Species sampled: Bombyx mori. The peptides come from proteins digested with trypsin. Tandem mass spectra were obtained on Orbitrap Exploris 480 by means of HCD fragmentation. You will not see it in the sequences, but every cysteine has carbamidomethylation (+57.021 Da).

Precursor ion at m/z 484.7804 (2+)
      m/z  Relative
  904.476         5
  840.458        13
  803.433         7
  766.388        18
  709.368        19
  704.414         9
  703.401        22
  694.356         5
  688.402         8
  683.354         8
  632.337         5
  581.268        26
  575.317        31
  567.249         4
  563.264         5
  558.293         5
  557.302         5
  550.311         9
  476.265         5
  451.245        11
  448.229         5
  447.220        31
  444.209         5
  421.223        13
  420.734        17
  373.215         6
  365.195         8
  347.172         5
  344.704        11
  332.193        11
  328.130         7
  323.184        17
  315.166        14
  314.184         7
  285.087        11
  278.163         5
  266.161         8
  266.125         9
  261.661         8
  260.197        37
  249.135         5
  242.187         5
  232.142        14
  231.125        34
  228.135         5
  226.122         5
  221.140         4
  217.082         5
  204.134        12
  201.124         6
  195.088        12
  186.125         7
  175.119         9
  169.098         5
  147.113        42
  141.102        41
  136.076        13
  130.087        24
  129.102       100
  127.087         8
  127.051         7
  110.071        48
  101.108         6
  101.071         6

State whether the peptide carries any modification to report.
No.

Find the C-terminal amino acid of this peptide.
It is lysine (K).

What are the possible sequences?
* KHGAVTDIK 99%

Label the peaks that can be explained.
[(101.11, "a1"), (110.07, "H immonium"), (129.10, "y1-H2O"), (130.09, "y1-NH3"), (147.11, "y1"), (228.14, "int. GAV"), (242.19, "y2-H2O"), (249.14, "b2-NH3"), (260.20, "y2"), (266.13, "int. HGA"), (266.16, "b2"), (323.18, "b3"), (365.20, "int. HGAV"), (420.73, "y8²⁺"), (476.27, "y4"), (703.40, "y7"), (709.37, "b7"), (840.46, "y8")]